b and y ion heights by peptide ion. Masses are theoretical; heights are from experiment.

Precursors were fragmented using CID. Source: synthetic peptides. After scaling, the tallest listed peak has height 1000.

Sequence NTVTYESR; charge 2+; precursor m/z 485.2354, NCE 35
```text
175.119 <101> y1
216.098 <331> b2
262.151 <54> y2
315.166 <270> b3
328.156 <4> y5++
377.690 <28> y6++
391.194 <144> y3
416.214 <147> b4
428.214 <260> y7++
554.257 <168> y4
579.277 <52> b5
655.305 <1000> y5
708.320 <54> b6
754.373 <732> y6
795.352 <118> b7
855.421 <3> y7
```

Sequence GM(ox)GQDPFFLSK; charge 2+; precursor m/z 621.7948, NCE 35
```text
205.064 <97> b2
234.145 <280> y2
262.086 <36> b3
321.186 <4> y5++
347.229 <246> y3
369.713 <23> y6++
390.144 <101> b4
427.226 <7> y7++
491.256 <15> y8++
494.297 <218> y4
505.171 <366> b5
519.766 <92> y9++
593.284 <137> y10++
602.224 <14> b6
641.366 <33> y5
738.419 <1000> y6
749.292 <127> b7
853.445 <588> y7
896.361 <232> b8
981.504 <89> y8
1009.445 <497> b9
1038.526 <832> y9
1096.477 <141> b10
```

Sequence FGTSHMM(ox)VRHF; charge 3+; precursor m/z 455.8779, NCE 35
```text
152.076 <2> y2++
166.086 <39> y1
205.097 <71> b2
230.127 <8> y3++
265.622 <8> b5++
279.661 <5> y4++
303.145 <11> y2
306.145 <26> b3
331.142 <5> b6++
353.179 <4> y5++
393.177 <13> b4
404.659 <32> b7++
418.699 <89> y6++
459.246 <6> y3
487.228 <82> y7++
530.236 <14> b5
530.744 <187> y8++
558.315 <24> y4
581.268 <594> y9++
600.774 <479> b10++
609.779 <1000> y10++
661.276 <5> b6
705.350 <2> y5
808.312 <3> b7
836.391 <9> y6
907.380 <1> b8
1063.481 <1> b9
```